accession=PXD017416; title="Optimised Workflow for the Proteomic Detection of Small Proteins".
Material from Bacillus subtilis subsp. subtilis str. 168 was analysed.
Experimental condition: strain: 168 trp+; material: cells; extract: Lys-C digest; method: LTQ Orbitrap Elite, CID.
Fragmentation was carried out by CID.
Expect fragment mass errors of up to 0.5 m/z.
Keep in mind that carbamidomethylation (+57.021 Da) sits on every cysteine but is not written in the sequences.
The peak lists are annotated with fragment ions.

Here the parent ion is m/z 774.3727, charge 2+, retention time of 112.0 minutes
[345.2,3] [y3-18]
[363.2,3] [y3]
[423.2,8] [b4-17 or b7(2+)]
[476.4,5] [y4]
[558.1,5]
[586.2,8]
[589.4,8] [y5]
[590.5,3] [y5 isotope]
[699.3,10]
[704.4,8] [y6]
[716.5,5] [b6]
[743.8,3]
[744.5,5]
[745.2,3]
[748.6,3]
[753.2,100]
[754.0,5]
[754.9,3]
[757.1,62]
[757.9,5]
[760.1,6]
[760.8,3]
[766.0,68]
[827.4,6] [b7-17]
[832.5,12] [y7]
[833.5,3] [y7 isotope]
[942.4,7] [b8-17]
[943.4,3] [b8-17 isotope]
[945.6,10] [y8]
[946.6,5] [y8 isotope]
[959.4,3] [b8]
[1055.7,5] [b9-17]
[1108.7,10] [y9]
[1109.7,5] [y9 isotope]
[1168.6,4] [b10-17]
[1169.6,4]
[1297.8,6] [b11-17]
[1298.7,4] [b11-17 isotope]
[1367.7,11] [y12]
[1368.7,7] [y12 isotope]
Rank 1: [Carbamyl]-HGSDYLQDLLESK (confidence 85%)
Mods: carbamylation on the N-terminus | Mass error: +2.9 ppm | Bonds covered: 8 of 12 | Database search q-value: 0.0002 | Taxon: Bacillus subtilis | Neutral mass: 1546.731 Da | Order not shown by the fragments: G2-D4, E11-K13